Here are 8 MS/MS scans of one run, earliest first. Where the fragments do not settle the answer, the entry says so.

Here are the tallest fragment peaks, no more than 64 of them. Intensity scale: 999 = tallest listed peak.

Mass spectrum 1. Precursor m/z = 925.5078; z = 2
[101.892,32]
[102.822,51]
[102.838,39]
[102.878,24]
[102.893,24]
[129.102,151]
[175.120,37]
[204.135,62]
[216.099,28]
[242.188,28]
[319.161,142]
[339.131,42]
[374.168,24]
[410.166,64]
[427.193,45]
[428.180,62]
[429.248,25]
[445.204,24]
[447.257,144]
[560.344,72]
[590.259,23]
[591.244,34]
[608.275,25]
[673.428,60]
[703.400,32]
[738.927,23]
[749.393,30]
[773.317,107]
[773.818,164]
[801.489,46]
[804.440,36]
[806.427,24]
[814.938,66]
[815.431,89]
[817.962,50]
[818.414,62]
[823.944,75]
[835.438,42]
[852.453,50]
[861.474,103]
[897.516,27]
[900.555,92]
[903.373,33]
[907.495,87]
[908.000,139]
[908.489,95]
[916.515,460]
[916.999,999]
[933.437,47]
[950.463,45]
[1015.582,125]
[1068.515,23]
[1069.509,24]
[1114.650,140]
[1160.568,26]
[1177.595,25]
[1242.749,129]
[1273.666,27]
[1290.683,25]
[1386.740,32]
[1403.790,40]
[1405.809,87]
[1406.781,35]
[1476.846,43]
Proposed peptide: QSGTAYKVDVQLLKDGK - near certain, 99%
Fragment annotation:
204.14 y2
319.16 y3
447.26 y4
560.34 y5
673.43 y6
801.49 y7
900.56 y8
1015.58 y9
1114.65 y10
1242.75 y11
1405.81 y12
703.40 y12 2+
1476.85 y13
738.93 y13 2+
817.96 y15 2+
861.47 y16 2+
216.10 b2
374.17 b4
445.20 b5
608.28 b6
835.44 b8
950.46 b9
1177.60 b11
1290.68 b12
823.94 b15 2+
852.45 b16 2+
129.10 y1-H2O
429.25 y4-H2O
427.19 b5-H2O
428.18 b5-NH3
590.26 b6-H2O
591.24 b6-NH3
818.41 b8-NH3
933.44 b9-NH3
1160.57 b11-NH3
1386.74 b13-NH3
814.94 b15-H2O 2+
815.43 b15-NH3 2+
916.52 prec-H2O 2+
917.00 prec-NH3 2+
242.19 internal LK

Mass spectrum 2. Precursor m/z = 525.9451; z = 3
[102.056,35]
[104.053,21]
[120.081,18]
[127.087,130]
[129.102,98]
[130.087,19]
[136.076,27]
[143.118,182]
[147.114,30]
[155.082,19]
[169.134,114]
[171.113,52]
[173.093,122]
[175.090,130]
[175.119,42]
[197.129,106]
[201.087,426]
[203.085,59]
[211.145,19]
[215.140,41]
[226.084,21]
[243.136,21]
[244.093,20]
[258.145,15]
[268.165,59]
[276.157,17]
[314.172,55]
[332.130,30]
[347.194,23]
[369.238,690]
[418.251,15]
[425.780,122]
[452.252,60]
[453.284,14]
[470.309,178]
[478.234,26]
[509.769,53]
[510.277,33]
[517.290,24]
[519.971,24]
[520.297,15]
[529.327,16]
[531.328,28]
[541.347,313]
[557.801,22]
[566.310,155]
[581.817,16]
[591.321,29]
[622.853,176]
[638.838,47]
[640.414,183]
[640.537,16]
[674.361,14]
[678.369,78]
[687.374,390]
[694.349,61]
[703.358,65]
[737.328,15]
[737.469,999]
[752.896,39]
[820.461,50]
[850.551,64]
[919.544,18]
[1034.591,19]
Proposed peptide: GLENENVTKLMAEK - very likely, 90%
Fragment annotation:
147.11 y1
276.16 y2
347.19 y3
478.23 y4
591.32 y5
820.46 y7
919.54 y8
517.29 y9 2+
581.82 y10 2+
638.84 y11 2+
703.36 y12 2+
171.11 b2
129.10 y1-H2O
130.09 y1-NH3
258.15 y2-H2O
694.35 y12-H2O 2+
143.12 a2
102.06 imm. E
104.05 imm. M
Likely co-fragmented peptide: AELPVAPVVR, charge 2, m/z 525.82; its peaks: y1 175.12, b2 201.09, b3 314.17, y4 470.31, y5 541.35, y6 640.41, y7 737.47, y8 850.55

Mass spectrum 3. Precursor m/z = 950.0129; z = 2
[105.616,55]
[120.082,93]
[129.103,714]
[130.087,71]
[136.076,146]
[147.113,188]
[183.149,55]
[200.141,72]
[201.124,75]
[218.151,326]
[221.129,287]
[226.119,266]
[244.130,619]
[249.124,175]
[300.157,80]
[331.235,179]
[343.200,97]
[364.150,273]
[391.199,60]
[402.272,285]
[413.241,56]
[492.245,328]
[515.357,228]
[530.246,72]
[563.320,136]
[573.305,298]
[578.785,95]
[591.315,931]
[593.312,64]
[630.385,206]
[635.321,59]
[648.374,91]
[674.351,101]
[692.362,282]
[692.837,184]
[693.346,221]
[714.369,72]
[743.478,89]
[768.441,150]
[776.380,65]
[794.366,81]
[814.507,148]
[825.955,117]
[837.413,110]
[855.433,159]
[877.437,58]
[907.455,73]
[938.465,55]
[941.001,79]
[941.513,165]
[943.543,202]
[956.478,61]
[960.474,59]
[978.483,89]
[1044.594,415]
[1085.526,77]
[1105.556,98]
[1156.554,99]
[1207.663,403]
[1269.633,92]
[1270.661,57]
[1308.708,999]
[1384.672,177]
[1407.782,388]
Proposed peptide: TFDKVTYTEAIDIAIAK - near certain, 99%
Fragment annotation:
147.11 y1
218.15 y2
331.24 y3
402.27 y4
515.36 y5
630.39 y6
743.48 y7
814.51 y8
943.54 y9
1044.59 y10
1207.66 y11
1308.71 y12
1407.78 y13
768.44 y14 2+
825.96 y15 2+
249.12 b2
364.15 b3
492.25 b4
591.32 b5
692.36 b6
855.43 b7
956.48 b8
1085.53 b9
1156.55 b10
578.79 b10 2+
1269.63 b11
635.32 b11 2+
1384.67 b12
692.84 b12 2+
129.10 y1-H2O
130.09 y1-NH3
200.14 y2-H2O
201.12 y2-NH3
573.31 b5-H2O
674.35 b6-H2O
837.41 b7-H2O
938.47 b8-H2O
776.38 b14-NH3 2+
221.13 a2
563.32 a5
941.00 prec-H2O 2+
244.13 internal DK
300.16 internal AID
343.20 internal DKV
391.20 internal FDK
413.24 internal AIDI
120.08 imm. F
136.08 imm. Y

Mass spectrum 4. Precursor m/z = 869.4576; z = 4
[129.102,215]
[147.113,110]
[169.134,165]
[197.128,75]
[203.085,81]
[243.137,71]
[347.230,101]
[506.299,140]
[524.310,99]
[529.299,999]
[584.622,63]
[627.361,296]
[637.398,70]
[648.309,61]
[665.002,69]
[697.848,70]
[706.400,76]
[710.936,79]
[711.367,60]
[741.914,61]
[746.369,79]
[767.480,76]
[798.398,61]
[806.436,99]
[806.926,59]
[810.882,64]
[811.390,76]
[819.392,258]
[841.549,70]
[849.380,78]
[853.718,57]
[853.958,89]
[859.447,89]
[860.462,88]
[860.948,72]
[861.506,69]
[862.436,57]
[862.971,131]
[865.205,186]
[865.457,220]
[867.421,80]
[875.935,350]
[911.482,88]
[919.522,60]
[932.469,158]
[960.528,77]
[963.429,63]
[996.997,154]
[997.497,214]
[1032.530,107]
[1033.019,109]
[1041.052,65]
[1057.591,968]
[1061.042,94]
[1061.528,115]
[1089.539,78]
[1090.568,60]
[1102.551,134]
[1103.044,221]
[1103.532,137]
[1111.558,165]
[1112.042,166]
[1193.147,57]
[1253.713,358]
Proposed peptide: M[Oxidation]MKAEELNKGFVNEIIEAGTPVPGEKEVASLK - toss-up, 55% / MM[Oxidation]KAEELNKGFVNEIIEAGTPVPGEKEVASLK - long shot, 35%
Fragment annotation for the first candidate:
147.11 y1
347.23 y3
960.53 y9
1057.59 y10
529.30 y10 2+
1253.71 y12
627.36 y12 2+
706.40 y14 2+
741.91 y15 2+
806.44 y16 2+
862.97 y17 2+
919.52 y18 2+
1041.05 y20 2+
849.38 b7
963.43 b8
648.31 b11 2+
697.85 b12 2+
819.39 b14 2+
875.94 b15 2+
932.47 b16 2+
997.00 b17 2+
665.00 b17 3+
1032.53 b18 2+
1061.04 b19 2+
1111.56 b20 2+
129.10 y1-H2O
853.96 y17-H2O 2+
810.88 b14-NH3 2+
867.42 b15-NH3 2+
1102.55 b20-H2O 2+
1103.04 b20-NH3 2+
865.21 prec-NH3 4+
169.13 internal PV-CO
197.13 internal PV
243.14 internal EL
811.39 b14-NH3 2+ iso1
865.46 prec-NH3 4+ iso1
997.50 b17 2+ iso1

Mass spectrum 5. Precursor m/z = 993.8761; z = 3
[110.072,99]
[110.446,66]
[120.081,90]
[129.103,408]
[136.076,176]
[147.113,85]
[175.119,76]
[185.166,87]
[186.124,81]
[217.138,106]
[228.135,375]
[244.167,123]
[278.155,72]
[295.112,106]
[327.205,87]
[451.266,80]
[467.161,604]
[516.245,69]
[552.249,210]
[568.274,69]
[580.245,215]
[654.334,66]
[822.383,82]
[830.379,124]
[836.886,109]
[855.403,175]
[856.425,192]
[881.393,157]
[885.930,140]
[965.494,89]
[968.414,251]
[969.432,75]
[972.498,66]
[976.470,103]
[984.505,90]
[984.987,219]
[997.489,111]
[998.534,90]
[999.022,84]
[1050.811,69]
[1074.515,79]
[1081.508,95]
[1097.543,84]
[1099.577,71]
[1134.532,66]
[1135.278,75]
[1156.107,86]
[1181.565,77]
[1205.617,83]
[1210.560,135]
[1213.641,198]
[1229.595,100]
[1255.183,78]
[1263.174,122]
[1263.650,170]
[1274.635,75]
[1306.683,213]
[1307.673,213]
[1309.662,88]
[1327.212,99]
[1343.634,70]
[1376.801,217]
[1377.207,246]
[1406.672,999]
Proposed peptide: VQVQVDLSDDSNRIIEIFKAQHSIPK - very likely, 90%
Fragment annotation:
147.11 y1
244.17 y2
998.53 y17 2+
1099.58 y19 2+
1156.11 y20 2+
1213.64 y21 2+
1263.17 y22 2+
1327.21 y23 2+
228.14 b2
327.21 b3
984.51 b9
129.10 y1-H2O
1081.51 b10-H2O
110.07 imm. H
120.08 imm. F

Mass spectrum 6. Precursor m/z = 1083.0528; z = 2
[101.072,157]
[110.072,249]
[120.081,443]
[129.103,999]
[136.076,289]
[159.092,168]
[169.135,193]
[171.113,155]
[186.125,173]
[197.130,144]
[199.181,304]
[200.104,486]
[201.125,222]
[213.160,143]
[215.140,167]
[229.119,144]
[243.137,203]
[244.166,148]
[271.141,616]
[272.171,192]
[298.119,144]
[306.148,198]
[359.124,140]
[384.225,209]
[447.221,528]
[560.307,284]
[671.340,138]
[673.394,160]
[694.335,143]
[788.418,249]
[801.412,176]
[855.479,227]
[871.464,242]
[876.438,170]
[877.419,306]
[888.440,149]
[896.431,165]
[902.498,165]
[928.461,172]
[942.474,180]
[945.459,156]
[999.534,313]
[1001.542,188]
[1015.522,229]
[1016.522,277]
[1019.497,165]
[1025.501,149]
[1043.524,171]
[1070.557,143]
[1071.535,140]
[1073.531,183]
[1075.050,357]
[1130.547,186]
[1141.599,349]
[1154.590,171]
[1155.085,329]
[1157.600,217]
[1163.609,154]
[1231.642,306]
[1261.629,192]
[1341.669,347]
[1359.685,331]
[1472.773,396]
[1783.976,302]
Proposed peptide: IGM[Oxidation]TFQIQDDVLDLIGDQK - very likely, 90%
Fragment annotation:
447.22 y4
560.31 y5
673.39 y6
788.42 y7
171.11 b2
694.34 b6
129.10 y1-H2O
1341.67 y12-NH3
671.34 y12-NH3 2+
1359.69 b12-H2O
101.07 imm. Q
120.08 imm. F

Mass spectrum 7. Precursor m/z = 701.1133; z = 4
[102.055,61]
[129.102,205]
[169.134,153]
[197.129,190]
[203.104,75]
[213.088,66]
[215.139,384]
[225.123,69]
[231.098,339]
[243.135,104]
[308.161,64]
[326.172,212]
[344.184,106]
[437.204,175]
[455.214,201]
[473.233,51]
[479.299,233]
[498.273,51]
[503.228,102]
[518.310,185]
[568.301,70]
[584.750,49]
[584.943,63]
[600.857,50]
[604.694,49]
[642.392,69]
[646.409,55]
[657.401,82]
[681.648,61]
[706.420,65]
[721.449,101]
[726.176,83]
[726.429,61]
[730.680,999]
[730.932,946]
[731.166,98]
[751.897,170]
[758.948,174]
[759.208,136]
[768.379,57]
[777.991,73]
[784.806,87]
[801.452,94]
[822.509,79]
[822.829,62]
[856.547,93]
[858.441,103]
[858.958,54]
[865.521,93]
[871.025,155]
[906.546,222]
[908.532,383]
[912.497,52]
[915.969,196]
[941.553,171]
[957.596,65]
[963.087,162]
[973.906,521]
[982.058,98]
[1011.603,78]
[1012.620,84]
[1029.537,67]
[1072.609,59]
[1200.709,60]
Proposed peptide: MGTNVIQNIDNVFDSLKTHDLDIAK - toss-up, 60%
Fragment annotation:
751.90 y13 2+
858.44 y15 2+
915.97 y16 2+
1029.54 y18 2+
503.23 b5
129.10 y1-H2O
Likely co-fragmented peptide: ELTELPVEELAEKVIAGEIKIKDTPIKPVFR, charge 5, m/z 701.81; its peaks: b2 243.14, b3 344.18, y4 518.31, y7 856.55, y8 957.60, y9 1072.61, y10 1200.71

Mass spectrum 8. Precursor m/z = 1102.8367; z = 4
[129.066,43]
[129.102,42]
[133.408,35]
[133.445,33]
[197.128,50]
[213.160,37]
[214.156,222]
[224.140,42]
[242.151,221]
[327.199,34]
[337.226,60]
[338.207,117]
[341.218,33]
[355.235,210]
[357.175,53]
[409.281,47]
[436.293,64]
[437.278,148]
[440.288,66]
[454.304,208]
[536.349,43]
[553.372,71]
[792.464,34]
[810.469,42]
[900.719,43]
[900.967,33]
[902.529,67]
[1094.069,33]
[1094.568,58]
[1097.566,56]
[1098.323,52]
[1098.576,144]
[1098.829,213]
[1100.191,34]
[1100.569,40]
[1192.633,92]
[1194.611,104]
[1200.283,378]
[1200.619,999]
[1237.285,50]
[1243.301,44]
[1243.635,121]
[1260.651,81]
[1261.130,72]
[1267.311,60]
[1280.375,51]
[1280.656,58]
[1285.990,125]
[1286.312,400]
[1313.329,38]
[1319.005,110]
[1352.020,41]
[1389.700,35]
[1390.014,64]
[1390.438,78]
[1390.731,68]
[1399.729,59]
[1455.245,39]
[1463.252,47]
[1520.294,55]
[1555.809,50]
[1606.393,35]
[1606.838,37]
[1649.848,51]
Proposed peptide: QIIVVGAEPGFSTAIQNIADHVIRVEEDFELDKEKLEQK - toss-up, 60%
Fragment annotation:
902.53 y7
1192.63 y19 2+
1463.25 y24 2+
1200.28 y31 3+
1243.30 y32 3+
1285.99 y34 3+
1319.01 y35 3+
1352.02 y36 3+
242.15 b2
355.24 b3
454.30 b4
553.37 b5
810.47 b8
129.10 y1-H2O
1390.73 y23-NH3 2+
224.14 b2-H2O
337.23 b3-H2O
338.21 b3-NH3
436.29 b4-H2O
437.28 b4-NH3
536.35 b5-NH3
792.46 b8-H2O
214.16 a2
1098.32 prec-H2O 4+
1098.58 prec-NH3 4+
129.07 internal GA
213.16 internal IV
357.18 internal VGAE
1098.83 prec-NH3 4+ iso1
1200.62 y31 3+ iso1
1243.64 y32 3+ iso1

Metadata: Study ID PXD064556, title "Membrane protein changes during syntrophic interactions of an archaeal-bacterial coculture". Species in the dataset: Nitratidesulfovibrio vulgaris str. Hildenborough and Methanococcus maripaludis S2. Experimental condition: treatment: monoculture; material: whole cells; medium: CCMA medium, anaerobic, 37 °C; time: stationary phase. The sample was digested using trypsin. Run on Orbitrap Exploris 480, fragmented with HCD.